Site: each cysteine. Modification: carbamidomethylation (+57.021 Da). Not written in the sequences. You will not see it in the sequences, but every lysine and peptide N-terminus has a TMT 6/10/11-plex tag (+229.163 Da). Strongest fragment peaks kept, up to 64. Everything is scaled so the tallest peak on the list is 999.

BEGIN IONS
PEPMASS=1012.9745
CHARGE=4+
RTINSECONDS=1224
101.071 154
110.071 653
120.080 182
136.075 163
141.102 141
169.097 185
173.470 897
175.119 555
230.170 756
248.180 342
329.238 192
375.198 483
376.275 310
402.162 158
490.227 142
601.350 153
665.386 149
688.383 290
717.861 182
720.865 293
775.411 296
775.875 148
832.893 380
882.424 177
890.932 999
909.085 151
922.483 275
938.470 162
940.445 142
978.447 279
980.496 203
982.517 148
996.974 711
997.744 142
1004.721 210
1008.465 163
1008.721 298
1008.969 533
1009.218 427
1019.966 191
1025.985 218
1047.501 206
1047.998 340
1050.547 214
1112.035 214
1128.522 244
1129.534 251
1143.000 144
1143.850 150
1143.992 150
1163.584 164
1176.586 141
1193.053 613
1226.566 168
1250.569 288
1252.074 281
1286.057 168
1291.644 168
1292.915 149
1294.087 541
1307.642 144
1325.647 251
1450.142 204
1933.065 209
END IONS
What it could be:
1) VGQSSSFQTSSHSDYQTPDNPEGVRPGQNIEDAER (confidence 0.99)
Mods: only the fixed ones | Elemental formula: C165[13C]4H259N50[15N]O65 | Calculated mass: 4047.8634 Da | Intensity explained: 66% | Backbone bonds with an ion: 18 of 34 | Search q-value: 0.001 | Source protein: Serine-threonine rich protein (CTHT_0037230, G0S7W5) | Residues: 109-143 | Protein's organism: Chaetomium thermophilum | Precursor neutral mass: 4047.869 Da | Residues whose order the peaks leave open: G2-S4, T9-S11, Y15-Q16, P18-D19, N20-E22, G23-R25, P26-E31, A33-E34
Labelled peaks:
| m/z | ion |
|---|---|
| 101.07 | imm. Q |
| 110.07 | imm. H |
| 120.08 | imm. F |
| 136.08 | imm. Y |
| 175.12 | y1 |
| 230.17 | intact tag |
| 329.24 | b1 |
| 375.20 | y3 |
| 490.23 | y4 |
| 601.35 | b4 |
| 688.38 | b5 |
| 720.87 | y13(2+) |
| 775.41 | b6 |
| 832.89 | b14(2+) |
| 882.42 | y16-NH3(2+) |
| 890.93 | y16(2+) |
| 922.48 | b7 |
| 978.45 | b16(2+) |
| 996.97 | y18(2+) |
| 1008.47 | precursor-H2O(4+) |
| 1008.72 | precursor-NH3(4+) |
| 1008.97 | precursor-NH3(4+)+i |
| 1009.22 | precursor-NH3(4+)+2i |
| 1019.97 | b17-H2O(2+) |
| 1047.50 | y19(2+) |
| 1048.00 | y19(2+)+i |
| 1050.55 | b8 |
| 1128.52 | y10 |
| 1129.53 | y10+i |
| 1193.05 | y21(2+) |
| 1250.57 | y22(2+) |
| 1294.09 | y23(2+) |
| 1307.64 | b11-H2O |
| 1325.65 | b11 |

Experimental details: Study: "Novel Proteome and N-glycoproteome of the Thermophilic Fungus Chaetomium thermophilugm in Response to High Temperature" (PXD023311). The sample was obtained from Thermochaetoides thermophila. Sample conditions: strain: CGMCC 3.17990; material: mycelium; medium: CCM medium; time: 3 days growth; temperature: 30, 50 and 55 °C mixed in one TMT set; fraction: 2. Proteins were subjected to digestion with trypsin. The measurements used Q Exactive Plus as the mass spectrometer and HCD for fragmentation.